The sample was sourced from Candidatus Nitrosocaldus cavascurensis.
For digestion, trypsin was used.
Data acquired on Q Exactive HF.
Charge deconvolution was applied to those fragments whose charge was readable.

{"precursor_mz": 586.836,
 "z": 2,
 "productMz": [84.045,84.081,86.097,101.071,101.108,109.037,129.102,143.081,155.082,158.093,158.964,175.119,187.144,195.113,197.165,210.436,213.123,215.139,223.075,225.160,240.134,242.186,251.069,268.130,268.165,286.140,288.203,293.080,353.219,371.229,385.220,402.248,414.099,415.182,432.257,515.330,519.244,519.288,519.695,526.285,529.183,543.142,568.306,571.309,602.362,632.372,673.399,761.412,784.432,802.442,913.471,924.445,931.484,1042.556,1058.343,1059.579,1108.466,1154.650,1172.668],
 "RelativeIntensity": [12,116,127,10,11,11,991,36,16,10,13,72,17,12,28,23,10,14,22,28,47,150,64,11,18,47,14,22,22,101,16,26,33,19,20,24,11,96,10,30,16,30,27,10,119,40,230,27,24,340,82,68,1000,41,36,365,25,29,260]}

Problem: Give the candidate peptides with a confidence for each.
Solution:
  LKEEASINLR: 99%

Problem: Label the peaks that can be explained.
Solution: [(175.119, "y1"), (288.203, "y2"), (402.248, "y3"), (515.330, "y4"), (602.362, "y5"), (673.399, "y6"), (802.442, "y7"), (931.484, "y8"), (1059.579, "y9"), (242.186, "b2"), (371.229, "b3"), (571.309, "b5"), (158.093, "y1-NH3"), (385.220, "y3-NH3"), (784.432, "y7-H2O"), (913.471, "y8-H2O"), (1042.556, "y9-NH3"), (225.160, "b2-NH3"), (353.219, "b3-H2O"), (1172.668, "prec"), (84.045, "Imm-E-H2O"), (84.081, "Imm-K-NH3"), (86.097, "Imm-L/I"), (101.108, "Imm-K")]